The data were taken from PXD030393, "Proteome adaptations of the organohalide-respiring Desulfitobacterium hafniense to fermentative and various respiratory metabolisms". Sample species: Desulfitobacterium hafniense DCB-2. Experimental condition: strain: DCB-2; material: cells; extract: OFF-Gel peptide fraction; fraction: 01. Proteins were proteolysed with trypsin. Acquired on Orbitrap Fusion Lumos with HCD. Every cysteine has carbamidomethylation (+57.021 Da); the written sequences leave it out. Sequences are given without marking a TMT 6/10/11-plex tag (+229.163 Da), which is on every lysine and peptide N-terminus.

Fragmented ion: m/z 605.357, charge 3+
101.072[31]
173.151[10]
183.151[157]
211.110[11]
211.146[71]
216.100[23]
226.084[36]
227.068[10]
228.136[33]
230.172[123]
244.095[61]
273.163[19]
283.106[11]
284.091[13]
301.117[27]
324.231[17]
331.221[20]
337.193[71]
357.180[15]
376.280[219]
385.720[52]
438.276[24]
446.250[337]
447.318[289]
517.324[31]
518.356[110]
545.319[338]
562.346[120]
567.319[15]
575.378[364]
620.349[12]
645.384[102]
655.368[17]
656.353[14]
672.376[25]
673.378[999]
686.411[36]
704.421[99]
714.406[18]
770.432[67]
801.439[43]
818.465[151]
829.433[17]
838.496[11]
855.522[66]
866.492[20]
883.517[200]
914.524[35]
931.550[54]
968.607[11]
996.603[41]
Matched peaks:
- 673.378: b4
- 575.378: y4
- 545.319: b3
- 446.250: b2
- 447.318: y2
- 376.280: y1
- 883.517: b6
- 183.151: internal PL-CO
- 818.465: y6
- 230.172: whole tag
- 562.346: y9-H2O++
- 518.356: y3
- 645.384: a4
- 704.421: y5
- 211.146: internal PL
- 770.432: b5
- 855.522: a6
- 244.095: internal NE
- 931.550: y7
- 801.439: y6-NH3
- 996.603: b7
- 686.411: y5-H2O
- 226.084: internal NE-H2O
- 914.524: y7-NH3
- 228.136: internal VQ
- 101.072: imm Q
- 517.324: a3
- 301.117: internal NEG
- 438.276: internal VQPL
- 216.100: internal NE-CO
- 866.492: b6-NH3
- 331.221: b1
- 324.231: internal PLL
- 655.368: b4-H2O
- 357.180: internal LNE
- 567.319: internal PLLNE
- 656.353: b4-NH3
- 968.607: a7
- 283.106: internal NEG-H2O
Candidates, best first:
1. TDVQPLLNEGAAK (secure, 99%)
Modifications: only the fixed ones
Chemical formula: C74[13C]8H138N18[15N]2O25
Species: Desulfitobacterium hafniense
Neutral mass: 1813.049 Da
Order taken from the database: none